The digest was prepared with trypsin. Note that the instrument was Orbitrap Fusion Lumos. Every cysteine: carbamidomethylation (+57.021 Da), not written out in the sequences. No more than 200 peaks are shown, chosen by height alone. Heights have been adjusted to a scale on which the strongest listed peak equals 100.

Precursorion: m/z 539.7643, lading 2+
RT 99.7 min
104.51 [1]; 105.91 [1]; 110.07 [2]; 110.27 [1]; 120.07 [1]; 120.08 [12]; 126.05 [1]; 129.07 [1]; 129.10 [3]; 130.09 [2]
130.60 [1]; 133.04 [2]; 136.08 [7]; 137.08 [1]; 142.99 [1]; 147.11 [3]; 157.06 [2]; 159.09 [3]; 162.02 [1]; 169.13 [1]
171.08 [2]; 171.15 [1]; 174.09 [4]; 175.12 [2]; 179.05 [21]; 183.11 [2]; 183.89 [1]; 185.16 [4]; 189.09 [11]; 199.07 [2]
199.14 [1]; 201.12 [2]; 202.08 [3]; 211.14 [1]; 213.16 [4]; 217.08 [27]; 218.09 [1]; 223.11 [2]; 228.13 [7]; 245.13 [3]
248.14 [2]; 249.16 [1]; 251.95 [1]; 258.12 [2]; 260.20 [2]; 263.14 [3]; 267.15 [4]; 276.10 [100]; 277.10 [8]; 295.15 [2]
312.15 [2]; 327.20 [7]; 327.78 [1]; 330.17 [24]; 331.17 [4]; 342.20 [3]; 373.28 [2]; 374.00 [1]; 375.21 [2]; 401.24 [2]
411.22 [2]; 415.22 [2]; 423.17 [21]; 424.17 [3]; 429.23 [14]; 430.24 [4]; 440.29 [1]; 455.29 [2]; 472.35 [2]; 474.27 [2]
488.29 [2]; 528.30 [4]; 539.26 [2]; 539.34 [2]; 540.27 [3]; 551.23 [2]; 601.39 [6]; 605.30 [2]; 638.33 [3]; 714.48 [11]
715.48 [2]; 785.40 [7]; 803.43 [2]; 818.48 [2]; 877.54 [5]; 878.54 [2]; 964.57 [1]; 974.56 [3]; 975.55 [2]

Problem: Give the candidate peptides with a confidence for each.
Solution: {"SEIVVQFPC": "99%"}

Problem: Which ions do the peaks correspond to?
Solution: Imm-F = 120.08, Imm-C(cam) = 133.04, int(VV-CO) = 171.15, y1 = 179.05, int(IV-CO) = 185.16, a2 = 189.09, b2-H2O = 199.07, int(VV) = 199.14, int(IV) = 213.16, b2 = 217.08, b2 M+1 = 218.09, int(VQ) = 228.13, int(FP) = 245.13, y2 = 276.10, y2 M+1 = 277.10, b3-H2O = 312.15, int(VVQ) = 327.20, b3 = 330.17, b3 M+1 = 331.17, int(EIV) = 342.20, int(VQF) = 375.21, a4 = 401.24, b4-H2O = 411.22, y3 = 423.17, y3 M+1 = 424.17, b4 = 429.23, b4 M+1 = 430.24, int(IVVQ) = 440.29, int(VVQF) = 474.27, b5 = 528.30, y4 = 551.23, b7 = 803.43

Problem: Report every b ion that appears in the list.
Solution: b2, b3, b4, b5 and b7.

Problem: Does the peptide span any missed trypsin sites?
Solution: No, none.